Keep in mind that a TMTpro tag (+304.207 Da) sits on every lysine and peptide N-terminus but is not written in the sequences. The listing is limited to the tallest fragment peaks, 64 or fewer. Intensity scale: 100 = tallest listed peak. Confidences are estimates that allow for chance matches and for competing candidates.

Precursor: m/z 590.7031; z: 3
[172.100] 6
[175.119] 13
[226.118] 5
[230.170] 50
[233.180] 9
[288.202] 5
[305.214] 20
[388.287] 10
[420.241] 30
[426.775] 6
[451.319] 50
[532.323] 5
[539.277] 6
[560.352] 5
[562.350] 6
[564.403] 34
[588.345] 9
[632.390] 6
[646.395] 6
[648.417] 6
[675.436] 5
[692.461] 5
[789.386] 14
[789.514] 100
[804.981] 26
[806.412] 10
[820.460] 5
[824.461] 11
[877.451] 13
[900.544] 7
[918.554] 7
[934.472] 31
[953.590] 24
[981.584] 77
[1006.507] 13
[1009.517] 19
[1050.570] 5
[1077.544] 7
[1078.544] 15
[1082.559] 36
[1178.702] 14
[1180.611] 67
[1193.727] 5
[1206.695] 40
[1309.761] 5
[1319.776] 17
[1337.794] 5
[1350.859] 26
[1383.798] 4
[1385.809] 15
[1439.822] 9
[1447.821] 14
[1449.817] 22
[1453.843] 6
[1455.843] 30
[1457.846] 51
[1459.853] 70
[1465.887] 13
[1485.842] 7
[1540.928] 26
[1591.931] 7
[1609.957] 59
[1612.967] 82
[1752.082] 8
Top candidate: DKEPQLK
Conf.: 0.99
Close rivals: none
PTMs: only the fixed ones
Elemental formula: C61[13C]21H139N13[15N]6O22
Theoretical neutral mass: 1769.0869 Da
Protein: Triadin (Trdn, E9Q9K5)
Species: Mus musculus
Measured neutral mass: 1769.087 Da
Order taken from the database: none
Peak identities:
- cleaved tag, 305.214
- b1+, 420.241
- b2++, 426.775
- y1+, 451.319
- y2+, 564.403
- y3-NH3+, 675.436
- y3+, 692.461
- y4+, 789.514
- y5-H2O+, 900.544
- y5+, 918.554
- a3+, 953.590
- b3+, 981.584
- a5+, 1178.702
- b5+, 1206.695
- b6+, 1319.776
- y6+, 1350.859

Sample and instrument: The specimen is from Mus musculus. Proteomic atlas of aging across eight mouse tissues (aorta, brain, heart, kidney, liver, lung, gastrocnemius muscle, abdominal skin) from male mice aged 6, 15, 24 and 30 months, with 4 biological replicates per age. Whole-tissue lysates and, for five tissues, a low-soluble protein-enriched fraction were analysed with TMT16plex labelling, so each multiplexed run combines all ages. Experimental condition: strain: C57BL/6J; genotype: wild type; mixed in run: ages 6, 15, 24 and 30 months. enzyme=trypsin. Spectra from Orbitrap Fusion Lumos.